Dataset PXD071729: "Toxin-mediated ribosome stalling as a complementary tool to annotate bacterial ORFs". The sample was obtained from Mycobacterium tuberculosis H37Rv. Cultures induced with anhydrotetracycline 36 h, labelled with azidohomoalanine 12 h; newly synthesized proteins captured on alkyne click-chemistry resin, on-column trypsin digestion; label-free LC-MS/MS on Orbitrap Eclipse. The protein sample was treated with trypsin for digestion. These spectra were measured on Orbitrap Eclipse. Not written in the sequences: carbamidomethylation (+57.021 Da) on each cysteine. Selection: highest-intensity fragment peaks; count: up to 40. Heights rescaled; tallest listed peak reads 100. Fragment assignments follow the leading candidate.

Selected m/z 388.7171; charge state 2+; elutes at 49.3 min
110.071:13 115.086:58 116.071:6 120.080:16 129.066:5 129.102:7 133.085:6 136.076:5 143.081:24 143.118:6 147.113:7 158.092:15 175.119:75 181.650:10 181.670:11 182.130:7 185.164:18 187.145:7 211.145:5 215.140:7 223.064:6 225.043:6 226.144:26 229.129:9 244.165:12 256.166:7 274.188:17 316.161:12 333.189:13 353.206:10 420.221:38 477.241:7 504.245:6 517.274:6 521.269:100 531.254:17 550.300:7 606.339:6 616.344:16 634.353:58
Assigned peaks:
175.119: y(1) +R
333.189: y(3) +TG
420.221: y(4) +S
521.269: y(5) +T
634.353: y(6) +L
143.081: b(2) +AA
256.166: b(3) +L
158.092: y(1)-NH3
316.161: y(3)-NH3
504.245: y(5)-NH3
616.344: y(6)-H2O
115.086: a(2)
187.145: int(LT-CO)
215.140: int(LT)
Proposed peptides:
  AALTSTGR, 99%
PTMs: none
Precursor error: +1.1 ppm
Intensity explained: 64%
Bonds covered: 5 of 7
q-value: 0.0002
Source protein: Probable sensor histidine kinase TcrY (tcrY, O69729)
Location: 92-99
Precursor neutral mass: 775.420 Da